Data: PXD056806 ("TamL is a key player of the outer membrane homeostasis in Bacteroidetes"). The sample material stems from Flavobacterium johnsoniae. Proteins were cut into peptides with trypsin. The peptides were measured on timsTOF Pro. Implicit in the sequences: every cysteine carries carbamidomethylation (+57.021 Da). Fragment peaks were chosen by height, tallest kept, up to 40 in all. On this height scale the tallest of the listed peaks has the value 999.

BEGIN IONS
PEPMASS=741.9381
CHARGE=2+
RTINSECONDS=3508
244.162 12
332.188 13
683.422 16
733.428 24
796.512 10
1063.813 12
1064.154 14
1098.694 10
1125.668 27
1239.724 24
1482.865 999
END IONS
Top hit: RATAIVAILSENPK
Conf.: probable
Close rivals: none in contention
Formula: C65H115N19O20
Calculated monoisotopic mass: 1481.8566 Da
Precursor error: +3.4 ppm
Species: Flavobacterium johnsoniae
Neutral mass: 1481.862 Da
Order not fixed by the main ion series: R1-A7, L9-E11, P13-K14
Peak identities: 244.162 is y(2), 683.422 is b(7), 733.428 is parent-NH3^2+, 796.512 is b(8), 1125.668 is b(11), 1239.724 is b(12), 1482.865 is parent